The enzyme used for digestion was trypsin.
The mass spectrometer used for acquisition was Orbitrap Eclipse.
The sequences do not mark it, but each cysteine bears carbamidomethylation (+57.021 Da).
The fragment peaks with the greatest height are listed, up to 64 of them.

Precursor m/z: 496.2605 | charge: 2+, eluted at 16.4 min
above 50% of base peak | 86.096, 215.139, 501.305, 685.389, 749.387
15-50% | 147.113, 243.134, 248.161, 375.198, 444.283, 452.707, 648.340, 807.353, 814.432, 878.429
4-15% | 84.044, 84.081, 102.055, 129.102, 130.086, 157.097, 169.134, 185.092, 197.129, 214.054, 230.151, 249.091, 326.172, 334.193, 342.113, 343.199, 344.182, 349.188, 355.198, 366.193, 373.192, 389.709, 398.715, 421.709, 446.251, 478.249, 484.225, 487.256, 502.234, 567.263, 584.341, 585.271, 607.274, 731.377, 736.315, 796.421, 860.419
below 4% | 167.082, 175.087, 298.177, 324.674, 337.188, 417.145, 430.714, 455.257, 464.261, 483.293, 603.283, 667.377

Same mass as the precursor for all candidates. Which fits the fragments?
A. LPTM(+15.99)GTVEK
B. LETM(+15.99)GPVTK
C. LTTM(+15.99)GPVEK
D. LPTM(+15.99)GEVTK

LETM(+15.99)GPVTK (B). b and y ions that find a matching peak: 2 for A, 11 for B, 3 for C and 3 for D.

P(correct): 0.99
Labelled peaks: 749.387: y7, 215.139: a2, 501.305: y5, 685.389: y7-CH4SO, 86.096: imm(L/I), 243.134: b2, 248.161: y2, 878.429: y8, 648.340: y6, 375.198: y7++, 814.432: y8-CH4SO, 147.113: y1, 444.283: y4, 487.256: prec-H2O++, 129.102: y1-H2O, 584.341: y6-CH4SO, 860.419: y8-H2O, 130.086: y1-NH3, 84.081: imm(K-NH3), 102.055: imm(E), 84.044: imm(E-H2O), 197.129: internal PV, 230.151: y2-H2O, 343.199: y7-CH4SO++, 344.182: b3, 731.377: y7-H2O, 249.091: internal TM(+15.99), 355.198: internal GPVT, 366.193: y7-H2O++, 326.172: b3-H2O, 169.134: internal PV-CO, 430.714: y8-H2O++, 464.261: prec-CH4SO++, 483.293: y5-H2O, 324.674: y6++, 298.177: internal PVT